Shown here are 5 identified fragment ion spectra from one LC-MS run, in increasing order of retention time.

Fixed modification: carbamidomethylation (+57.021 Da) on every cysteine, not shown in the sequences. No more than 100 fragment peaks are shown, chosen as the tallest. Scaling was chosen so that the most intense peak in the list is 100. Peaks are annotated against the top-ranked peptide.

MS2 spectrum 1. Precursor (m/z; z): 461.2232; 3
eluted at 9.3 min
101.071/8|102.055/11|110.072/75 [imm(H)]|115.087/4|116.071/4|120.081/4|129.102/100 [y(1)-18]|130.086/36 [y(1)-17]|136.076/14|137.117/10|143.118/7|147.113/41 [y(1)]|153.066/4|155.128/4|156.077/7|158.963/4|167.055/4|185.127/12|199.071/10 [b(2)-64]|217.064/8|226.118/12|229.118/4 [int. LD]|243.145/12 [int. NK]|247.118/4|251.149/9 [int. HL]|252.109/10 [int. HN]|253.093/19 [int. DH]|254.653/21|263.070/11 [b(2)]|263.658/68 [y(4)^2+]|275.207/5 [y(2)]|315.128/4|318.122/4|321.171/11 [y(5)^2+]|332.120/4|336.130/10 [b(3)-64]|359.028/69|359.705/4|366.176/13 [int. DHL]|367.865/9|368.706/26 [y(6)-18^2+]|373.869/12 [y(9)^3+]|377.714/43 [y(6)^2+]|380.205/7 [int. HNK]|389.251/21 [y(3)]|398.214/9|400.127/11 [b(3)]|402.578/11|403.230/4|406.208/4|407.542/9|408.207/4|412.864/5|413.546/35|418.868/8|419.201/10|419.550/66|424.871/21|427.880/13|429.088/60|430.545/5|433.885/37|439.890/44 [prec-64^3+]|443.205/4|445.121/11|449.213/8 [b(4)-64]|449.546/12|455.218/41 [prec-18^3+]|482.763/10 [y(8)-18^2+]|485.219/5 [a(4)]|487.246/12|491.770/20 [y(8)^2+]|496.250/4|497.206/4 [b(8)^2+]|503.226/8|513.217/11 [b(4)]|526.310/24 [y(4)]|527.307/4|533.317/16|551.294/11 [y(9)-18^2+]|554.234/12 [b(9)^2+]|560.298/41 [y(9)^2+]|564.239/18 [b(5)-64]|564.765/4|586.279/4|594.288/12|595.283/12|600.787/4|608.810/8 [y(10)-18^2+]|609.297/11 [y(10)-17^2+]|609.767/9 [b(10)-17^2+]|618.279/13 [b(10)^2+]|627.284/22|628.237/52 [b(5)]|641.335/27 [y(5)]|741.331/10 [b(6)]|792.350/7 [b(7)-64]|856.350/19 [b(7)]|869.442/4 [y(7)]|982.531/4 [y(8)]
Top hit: M[Oxidation]DHLDIDHNKK
ID confidence: confident
Other candidates: none
Calculated monoisotopic mass: 1380.6456 Da
Mass error: +1.6 ppm
Intensity explained: 59%
Protein: Filaggrin (FLG, P20930)
Observed mass: 1380.648 Da
Order not fixed by the main ion series: M1-D2

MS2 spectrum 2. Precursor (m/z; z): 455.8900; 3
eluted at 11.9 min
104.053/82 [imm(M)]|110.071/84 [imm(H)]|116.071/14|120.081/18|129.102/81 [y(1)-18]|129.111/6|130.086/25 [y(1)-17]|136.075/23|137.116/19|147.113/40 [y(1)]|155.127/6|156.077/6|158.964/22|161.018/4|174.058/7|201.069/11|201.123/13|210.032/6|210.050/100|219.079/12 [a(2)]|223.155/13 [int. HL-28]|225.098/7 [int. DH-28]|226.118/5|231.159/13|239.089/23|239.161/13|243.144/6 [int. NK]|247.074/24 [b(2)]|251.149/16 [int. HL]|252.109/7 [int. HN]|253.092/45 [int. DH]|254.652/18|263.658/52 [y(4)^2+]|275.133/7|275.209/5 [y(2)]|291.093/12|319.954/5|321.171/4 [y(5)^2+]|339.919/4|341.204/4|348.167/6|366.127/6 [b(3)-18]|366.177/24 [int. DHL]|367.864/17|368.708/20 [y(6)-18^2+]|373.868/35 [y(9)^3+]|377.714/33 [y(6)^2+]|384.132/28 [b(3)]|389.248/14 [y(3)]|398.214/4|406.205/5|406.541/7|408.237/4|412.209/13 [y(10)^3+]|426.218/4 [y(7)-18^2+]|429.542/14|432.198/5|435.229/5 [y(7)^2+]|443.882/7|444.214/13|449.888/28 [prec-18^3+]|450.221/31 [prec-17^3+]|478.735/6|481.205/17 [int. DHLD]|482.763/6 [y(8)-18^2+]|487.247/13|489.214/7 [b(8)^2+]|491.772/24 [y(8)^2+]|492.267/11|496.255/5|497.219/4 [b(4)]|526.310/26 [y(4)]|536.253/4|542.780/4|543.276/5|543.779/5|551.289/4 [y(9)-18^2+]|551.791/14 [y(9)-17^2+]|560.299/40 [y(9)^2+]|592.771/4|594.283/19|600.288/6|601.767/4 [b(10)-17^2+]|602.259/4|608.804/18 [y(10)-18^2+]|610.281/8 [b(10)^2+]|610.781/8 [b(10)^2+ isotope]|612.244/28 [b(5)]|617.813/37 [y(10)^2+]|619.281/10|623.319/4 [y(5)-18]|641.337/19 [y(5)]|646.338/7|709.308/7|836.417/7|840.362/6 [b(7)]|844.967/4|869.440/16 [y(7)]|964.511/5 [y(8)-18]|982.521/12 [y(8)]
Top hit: MDHLDIDHNKK
ID confidence: confident
Other candidates: none
Calculated monoisotopic mass: 1364.6507 Da
Mass error: -1.8 ppm
Intensity explained: 65%
Protein: Filaggrin (FLG, P20930)
Observed mass: 1364.648 Da
Order not fixed by the main ion series: none

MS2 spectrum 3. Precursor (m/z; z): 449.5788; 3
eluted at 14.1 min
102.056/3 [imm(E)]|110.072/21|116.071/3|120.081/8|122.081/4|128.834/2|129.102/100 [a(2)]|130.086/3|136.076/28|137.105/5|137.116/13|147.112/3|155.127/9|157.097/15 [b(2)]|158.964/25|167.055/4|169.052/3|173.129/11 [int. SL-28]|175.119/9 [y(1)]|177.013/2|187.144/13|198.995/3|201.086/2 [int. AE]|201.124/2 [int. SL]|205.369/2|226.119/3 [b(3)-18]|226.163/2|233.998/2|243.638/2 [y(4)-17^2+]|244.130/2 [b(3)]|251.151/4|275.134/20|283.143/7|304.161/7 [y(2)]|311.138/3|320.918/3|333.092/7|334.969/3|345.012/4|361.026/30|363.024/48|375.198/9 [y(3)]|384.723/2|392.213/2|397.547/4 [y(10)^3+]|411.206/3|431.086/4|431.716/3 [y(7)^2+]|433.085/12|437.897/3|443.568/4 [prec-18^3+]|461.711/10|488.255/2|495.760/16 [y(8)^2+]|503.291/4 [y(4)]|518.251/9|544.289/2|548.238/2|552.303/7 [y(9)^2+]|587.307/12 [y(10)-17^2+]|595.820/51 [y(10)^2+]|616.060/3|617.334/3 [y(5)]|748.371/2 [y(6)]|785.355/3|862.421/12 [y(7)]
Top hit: GVSLKNMNKAER
ID confidence: confident
Other candidates: none
Calculated monoisotopic mass: 1345.7136 Da
Mass error: +0.7 ppm
Intensity explained: 45%
Protein: Bleomycin hydrolase (BLMH, Q13867)
Observed mass: 1345.715 Da
Order not fixed by the main ion series: G1-V2

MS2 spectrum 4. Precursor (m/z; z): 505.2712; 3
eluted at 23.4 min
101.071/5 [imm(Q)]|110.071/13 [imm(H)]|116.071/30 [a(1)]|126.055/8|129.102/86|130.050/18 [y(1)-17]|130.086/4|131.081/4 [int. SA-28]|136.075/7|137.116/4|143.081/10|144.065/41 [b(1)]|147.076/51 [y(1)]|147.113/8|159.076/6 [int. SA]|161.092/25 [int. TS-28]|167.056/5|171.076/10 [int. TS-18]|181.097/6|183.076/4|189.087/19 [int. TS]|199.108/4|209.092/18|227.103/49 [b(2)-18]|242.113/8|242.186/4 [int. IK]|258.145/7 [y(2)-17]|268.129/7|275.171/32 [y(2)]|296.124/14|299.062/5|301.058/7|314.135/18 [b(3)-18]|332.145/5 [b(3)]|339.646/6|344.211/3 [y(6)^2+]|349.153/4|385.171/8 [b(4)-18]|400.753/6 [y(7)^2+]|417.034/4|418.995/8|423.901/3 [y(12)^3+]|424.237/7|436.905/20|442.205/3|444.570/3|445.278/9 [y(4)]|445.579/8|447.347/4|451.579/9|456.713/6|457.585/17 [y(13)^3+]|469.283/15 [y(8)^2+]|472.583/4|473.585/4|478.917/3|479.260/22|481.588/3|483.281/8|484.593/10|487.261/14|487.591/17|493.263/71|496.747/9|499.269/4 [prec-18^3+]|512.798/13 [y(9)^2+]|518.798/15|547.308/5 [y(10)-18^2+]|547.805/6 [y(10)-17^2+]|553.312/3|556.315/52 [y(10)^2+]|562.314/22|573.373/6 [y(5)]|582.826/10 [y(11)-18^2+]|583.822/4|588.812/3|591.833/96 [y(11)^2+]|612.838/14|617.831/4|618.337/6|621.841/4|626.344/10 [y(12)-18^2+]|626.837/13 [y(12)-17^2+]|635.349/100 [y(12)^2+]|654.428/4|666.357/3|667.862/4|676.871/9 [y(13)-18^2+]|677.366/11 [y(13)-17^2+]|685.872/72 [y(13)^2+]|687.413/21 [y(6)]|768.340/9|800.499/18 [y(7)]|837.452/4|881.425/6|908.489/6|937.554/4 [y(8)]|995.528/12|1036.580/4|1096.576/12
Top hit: [Acetyl]-TTSASSHLNKGIKQ
ID confidence: confident
Other candidates: none
Calculated monoisotopic mass: 1512.7896 Da
Mass error: +1.4 ppm
Intensity explained: 59%
Protein: Glutamine synthetase (GLUL, P15104)
Observed mass: 1512.792 Da
Order not fixed by the main ion series: G11-I12

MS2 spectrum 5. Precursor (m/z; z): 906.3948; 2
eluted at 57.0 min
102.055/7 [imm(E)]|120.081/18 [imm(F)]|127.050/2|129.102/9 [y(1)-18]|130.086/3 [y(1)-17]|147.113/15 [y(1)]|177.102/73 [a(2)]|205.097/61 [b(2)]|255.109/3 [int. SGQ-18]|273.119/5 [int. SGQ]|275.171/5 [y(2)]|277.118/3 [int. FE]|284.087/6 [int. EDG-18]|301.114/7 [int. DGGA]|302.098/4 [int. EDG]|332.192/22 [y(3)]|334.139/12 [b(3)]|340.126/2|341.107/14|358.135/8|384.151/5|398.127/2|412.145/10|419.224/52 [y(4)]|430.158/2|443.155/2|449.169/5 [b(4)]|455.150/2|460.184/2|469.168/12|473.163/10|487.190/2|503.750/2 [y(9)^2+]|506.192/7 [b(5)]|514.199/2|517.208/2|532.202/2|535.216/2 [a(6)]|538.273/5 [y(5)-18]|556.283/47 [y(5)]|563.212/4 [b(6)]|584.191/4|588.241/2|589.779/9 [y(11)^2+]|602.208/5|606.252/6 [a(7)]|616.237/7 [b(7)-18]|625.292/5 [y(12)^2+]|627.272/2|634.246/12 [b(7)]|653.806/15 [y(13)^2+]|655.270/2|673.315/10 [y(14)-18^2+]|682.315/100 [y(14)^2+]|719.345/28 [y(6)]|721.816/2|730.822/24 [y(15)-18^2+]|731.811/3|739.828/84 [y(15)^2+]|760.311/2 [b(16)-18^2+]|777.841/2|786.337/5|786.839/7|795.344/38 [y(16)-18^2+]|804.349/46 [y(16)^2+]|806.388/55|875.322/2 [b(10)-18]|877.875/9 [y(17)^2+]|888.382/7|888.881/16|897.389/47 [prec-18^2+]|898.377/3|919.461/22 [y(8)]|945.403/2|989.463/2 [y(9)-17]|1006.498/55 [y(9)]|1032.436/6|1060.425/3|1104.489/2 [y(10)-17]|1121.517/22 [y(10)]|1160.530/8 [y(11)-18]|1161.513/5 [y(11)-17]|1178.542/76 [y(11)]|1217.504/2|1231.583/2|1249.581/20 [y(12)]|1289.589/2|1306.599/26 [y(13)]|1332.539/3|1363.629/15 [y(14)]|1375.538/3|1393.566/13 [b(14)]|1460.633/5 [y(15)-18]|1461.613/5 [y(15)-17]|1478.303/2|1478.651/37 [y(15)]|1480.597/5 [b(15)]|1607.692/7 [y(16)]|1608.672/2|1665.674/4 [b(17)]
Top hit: GFEDGGAGDSLSYHSGQK
ID confidence: confident
Other candidates: none
Calculated monoisotopic mass: 1810.7758 Da
Mass error: -0.4 ppm
Intensity explained: 84%
Protein: Microfibril-associated glycoprotein 4 (MFAP4, P55083)
Observed mass: 1810.775 Da
Order not fixed by the main ion series: L11-S12

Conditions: The sample under study is from Homo sapiens. Note that fragmentation was by HCD.